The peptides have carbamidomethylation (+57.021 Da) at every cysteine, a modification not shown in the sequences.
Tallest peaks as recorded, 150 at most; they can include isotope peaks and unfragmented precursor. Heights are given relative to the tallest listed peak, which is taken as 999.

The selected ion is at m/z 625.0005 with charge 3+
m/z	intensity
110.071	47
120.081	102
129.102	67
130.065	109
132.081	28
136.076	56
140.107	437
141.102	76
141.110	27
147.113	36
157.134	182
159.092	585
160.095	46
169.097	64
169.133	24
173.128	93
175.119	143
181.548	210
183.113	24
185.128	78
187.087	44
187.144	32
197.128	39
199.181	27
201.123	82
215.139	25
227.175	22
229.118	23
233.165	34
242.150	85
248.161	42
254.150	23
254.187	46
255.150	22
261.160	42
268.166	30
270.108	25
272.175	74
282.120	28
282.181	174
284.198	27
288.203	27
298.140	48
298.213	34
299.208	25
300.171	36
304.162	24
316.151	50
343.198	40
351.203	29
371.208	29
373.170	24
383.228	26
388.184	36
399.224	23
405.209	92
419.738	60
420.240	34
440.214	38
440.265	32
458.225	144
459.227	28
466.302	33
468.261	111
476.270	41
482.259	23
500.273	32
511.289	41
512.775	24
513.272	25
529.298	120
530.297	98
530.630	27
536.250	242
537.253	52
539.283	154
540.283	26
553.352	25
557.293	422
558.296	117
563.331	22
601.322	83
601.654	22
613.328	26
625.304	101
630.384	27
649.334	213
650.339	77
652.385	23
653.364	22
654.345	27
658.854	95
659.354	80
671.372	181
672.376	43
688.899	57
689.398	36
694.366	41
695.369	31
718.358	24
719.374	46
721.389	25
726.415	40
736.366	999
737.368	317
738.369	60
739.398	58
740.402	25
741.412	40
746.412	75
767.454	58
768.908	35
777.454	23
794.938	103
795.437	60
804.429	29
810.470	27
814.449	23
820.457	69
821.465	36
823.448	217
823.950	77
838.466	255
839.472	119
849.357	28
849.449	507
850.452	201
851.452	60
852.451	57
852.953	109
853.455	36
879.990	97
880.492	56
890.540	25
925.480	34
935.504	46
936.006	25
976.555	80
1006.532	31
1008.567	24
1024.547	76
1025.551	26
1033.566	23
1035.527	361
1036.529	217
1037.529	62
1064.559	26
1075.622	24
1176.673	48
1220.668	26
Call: (prop)-KGTDVPK(prop)WISIMTER
Reliability: leaning, 75%
Close rivals: K(prop)GTDVPK(prop)WISIMTER (doubtful, 10%); none of these (doubtful, 15%)
Peak labels (top candidate): 175.119 [y1 +R], 304.162 [y2 +E], 405.209 [y3 +T], 536.250 [y4 +M], 649.334 [y5 +I], 736.366 [y6 +S], 849.449 [y7 +I], 1035.527 [y8 +W], 658.854 [y10++ +PK(prop)], 185.128 [b1 +(prop)-K], 242.150 [b2 +G], 343.198 [b3 +T], 458.225 [b4 +D], 557.293 [b5 +V], 654.345 [b6 +P], 838.466 [b7 +K(prop)], 419.738 [b7++], 1024.547 [b8 +W], 512.775 [b8++], 388.184 [y3-NH3], 718.358 [y6-H2O], 601.322 [y9-H2O++], 440.214 [b4-H2O], 539.283 [b5-H2O], 820.457 [b7-H2O], 1006.532 [b8-H2O], 157.134 [a1], 529.298 [a5], 810.470 [a7], 169.133 [internal VP-CO], 173.128 [internal IS-CO], 183.113 [internal IS-H2O], 197.128 [internal VP], 201.123 [internal IS], 254.187 [internal PK(prop)-CO], 272.175 [internal WI-CO], 282.181 [internal PK(prop)], 298.140 [internal TDV-H2O], 300.171 [internal WI], 316.151 [internal TDV], 371.208 [internal K(prop)W], 373.170 [internal GTDV], 468.261 [internal PK(prop)W], 159.092 [Imm-W], 160.095 [Imm-W isotope], 420.240 [b7++ isotope], 459.227 [b4 isotope], 537.253 [y4 isotope], 540.283 [b5-H2O isotope], 558.296 [b5 isotope], 650.339 [y5 isotope], 659.354 [y10++ isotope], 737.368 [y6 isotope], 738.369 [y6 2nd isotope], 821.465 [b7-H2O isotope], 839.472 [b7 isotope], 850.452 [y7 isotope], 851.452 [y7 2nd isotope], 852.451 [y7 3rd isotope], 1025.551 [b8 isotope], 1036.529 [y8 isotope], 1037.529 [y8 2nd isotope]

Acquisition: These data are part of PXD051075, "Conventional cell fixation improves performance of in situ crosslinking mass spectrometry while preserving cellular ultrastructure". Species in the dataset: Escherichia coli and Homo sapiens. Experimental condition: strain: A549; material: cells; treatment: 4% formaldehyde fixation; dose: 1 mM labeling reagent; time: 30 min labeling; medium: Ham's F-12K with 10% FBS. The peptides come from proteins digested with trypsin. Peptides were fragmented with HCD and the spectra were recorded on Orbitrap Eclipse.